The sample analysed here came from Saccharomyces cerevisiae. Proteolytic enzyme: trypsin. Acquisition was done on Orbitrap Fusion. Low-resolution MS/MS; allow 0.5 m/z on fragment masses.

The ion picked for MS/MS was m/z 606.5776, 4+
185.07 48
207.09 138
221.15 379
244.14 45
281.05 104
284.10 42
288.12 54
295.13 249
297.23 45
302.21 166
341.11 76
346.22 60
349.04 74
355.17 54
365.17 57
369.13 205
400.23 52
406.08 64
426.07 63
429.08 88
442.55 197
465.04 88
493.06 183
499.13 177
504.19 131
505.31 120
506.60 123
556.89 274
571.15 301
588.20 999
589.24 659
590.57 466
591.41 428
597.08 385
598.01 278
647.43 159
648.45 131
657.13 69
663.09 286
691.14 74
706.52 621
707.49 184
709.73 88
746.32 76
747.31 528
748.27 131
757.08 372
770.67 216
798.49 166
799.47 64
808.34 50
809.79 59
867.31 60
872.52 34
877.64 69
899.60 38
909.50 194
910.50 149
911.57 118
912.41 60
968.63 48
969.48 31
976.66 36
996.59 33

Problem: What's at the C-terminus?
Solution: Arginine (R)

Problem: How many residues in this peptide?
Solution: 21 residues long.

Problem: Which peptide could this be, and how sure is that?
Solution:
#1 IALQDKEITSVLS[Formyl]NLHESNKR (confidence 0.85)
#2 another sequence or form (confidence 0.15)

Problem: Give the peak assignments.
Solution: {"185.07": "b2", "426.07": "b4", "442.55": "y11^3 or y7^2", "504.19": "y4", "556.89": "y9^2", "647.43": "b12-18^2", "663.09": "y11^2", "706.52": "y12^2", "709.73": "y18^3", "747.31": "y19^3", "757.08": "y13^2", "798.49": "b7", "799.47": "b7 isotope"}

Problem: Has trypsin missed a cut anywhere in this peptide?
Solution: Uncut after K6 and K20; total 2.

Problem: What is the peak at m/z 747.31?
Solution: The peak at m/z 747.31 is the ion y19^3, which here means the last 19 residues (LQDKEITSVLSNLHESNKR), charge 3+.